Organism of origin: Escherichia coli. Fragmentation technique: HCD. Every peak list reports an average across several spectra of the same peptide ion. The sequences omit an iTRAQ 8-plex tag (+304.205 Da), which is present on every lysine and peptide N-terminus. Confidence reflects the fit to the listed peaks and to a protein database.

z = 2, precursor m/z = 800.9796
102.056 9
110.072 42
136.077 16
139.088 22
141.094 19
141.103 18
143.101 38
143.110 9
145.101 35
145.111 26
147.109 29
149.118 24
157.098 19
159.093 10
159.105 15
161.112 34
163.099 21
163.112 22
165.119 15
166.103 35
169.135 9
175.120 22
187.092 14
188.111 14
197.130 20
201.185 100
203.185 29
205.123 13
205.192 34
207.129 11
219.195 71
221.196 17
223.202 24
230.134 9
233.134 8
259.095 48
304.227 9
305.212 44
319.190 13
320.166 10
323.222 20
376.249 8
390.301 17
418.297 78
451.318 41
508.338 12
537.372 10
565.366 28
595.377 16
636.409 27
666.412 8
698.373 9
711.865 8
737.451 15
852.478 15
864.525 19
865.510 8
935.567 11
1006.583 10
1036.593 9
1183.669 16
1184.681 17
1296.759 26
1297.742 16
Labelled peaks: {"451.318": "y1", "508.338": "y2", "595.377": "y3", "666.412": "y4", "737.451": "y5", "852.478": "y6", "1036.593": "y8", "1183.669": "y9", "418.297": "b1", "565.366": "b2", "636.409": "b3", "864.525": "b5", "935.567": "b6", "1006.583": "b7", "390.301": "a1", "537.372": "a2", "305.212": "intact tag", "1184.681": "y9 isotope"}
Hits:
#1 LFALDAASGK - 0.99
Calculated monoisotopic mass: 1599.9446 Da
Matched intensity: 28%
Bonds covered: 9 of 9
Residues the ladder does not order: none